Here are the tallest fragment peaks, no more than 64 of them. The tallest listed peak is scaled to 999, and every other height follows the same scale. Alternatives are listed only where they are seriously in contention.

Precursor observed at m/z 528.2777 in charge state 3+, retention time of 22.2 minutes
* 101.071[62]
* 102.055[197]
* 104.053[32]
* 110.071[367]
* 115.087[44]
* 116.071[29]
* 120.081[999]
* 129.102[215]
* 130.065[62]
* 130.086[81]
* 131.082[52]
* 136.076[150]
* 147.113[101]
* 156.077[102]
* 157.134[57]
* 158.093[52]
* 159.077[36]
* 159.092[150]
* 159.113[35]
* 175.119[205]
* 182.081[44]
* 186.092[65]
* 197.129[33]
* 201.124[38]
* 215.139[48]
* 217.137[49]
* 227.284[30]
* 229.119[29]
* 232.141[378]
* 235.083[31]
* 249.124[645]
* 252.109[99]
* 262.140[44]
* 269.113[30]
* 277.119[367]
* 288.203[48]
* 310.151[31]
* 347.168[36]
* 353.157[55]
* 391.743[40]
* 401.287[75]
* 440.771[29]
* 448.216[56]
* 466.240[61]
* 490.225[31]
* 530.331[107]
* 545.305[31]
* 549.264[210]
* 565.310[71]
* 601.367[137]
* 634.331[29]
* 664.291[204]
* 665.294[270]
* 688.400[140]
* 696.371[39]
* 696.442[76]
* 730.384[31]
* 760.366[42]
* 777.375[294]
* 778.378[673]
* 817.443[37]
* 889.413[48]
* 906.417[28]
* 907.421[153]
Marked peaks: 175.12 y1 +R; 288.20 y2 +I; 401.29 y3 +I; 530.33 y4 +E; 601.37 y5 +A; 688.40 y6 +S; 817.44 y7 +E; 252.11 b2 +NH; 353.16 b3 +T; 466.24 b4 +I; 565.31 b5 +V; 448.22 b8++ +SNE; 158.09 y1-NH3; 235.08 b2-NH3; 634.33 b6-H2O; 102.06 Imm-E; 110.07 Imm-H
Proposed sequence: NHTIVSNESAEIIR (very strong)
Mods: none; Chemical formula: C66H111N21O24; Mass error: +0.1 ppm; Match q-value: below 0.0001; Neutral mass: 1581.811 Da; Residues the ladder does not order: N1-H2, S6-N7
Probable co-eluting peptide: FELDTTDGR, charge 2, m/z 527.25; its peaks: 232.14 y2; 277.12 b2; 347.17 y3; 549.26 y5; 664.29 y6; 777.38 y7; 906.42 y8

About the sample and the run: The digestion used trypsin. Note that fragmentation was by HCD.